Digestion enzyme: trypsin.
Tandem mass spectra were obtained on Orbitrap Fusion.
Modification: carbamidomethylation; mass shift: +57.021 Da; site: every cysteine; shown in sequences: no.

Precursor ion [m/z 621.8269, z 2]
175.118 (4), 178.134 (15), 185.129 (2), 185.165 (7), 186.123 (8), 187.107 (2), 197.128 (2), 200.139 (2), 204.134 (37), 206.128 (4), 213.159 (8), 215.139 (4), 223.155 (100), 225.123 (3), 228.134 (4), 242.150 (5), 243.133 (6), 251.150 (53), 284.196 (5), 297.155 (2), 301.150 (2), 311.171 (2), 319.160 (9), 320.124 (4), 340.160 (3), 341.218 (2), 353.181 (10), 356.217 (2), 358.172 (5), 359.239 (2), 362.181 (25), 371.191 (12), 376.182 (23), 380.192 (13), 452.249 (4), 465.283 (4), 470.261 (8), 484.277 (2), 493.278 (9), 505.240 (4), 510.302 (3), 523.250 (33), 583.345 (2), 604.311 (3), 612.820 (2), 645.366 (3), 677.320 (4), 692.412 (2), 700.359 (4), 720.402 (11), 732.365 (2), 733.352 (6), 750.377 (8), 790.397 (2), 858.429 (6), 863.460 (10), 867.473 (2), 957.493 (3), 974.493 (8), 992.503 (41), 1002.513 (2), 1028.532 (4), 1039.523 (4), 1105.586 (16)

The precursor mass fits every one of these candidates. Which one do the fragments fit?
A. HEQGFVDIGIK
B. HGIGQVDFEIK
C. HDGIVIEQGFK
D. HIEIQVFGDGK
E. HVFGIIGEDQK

HIEIQVFGDGK, labeled D.

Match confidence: 99%
Peak labels: y2-H2O (186.123) | y2-NH3 (187.107) | int(QV-CO) (200.139) | y2 (204.134) | int(IE-CO) (215.139) | a2 (223.155) | int(IE-H2O) (225.123) | int(QV) (228.134) | int(IQ) (242.150) | int(IE) (243.133) | b2 (251.150) | y3-H2O (301.150) | b5^2+ (311.171) | y3 (319.160) | int(FGD) (320.124) | int(IQV) (341.218) | int(EIQ-H2O) (353.181) | int(IEI) (356.217) | y4-H2O (358.172) | b3-H2O (362.181) | int(EIQ) (371.191) | y4 (376.182) | b3 (380.192) | a4 (465.283) | int(EIQV) (470.261) | int(IEIQ) (484.277) | b4 (493.278) | y5-H2O (505.240) | y5 (523.250) | b5-NH3 (604.311) | parent-H2O^2+ (612.820) | a6 (692.412) | b6 (720.402) | y7-H2O (732.365) | y7-NH3 (733.352) | y7 (750.377) | y8 (863.460) | b7 (867.473) | y9-H2O (974.493) | y9 (992.503) | b9 (1039.523) | y10 (1105.586)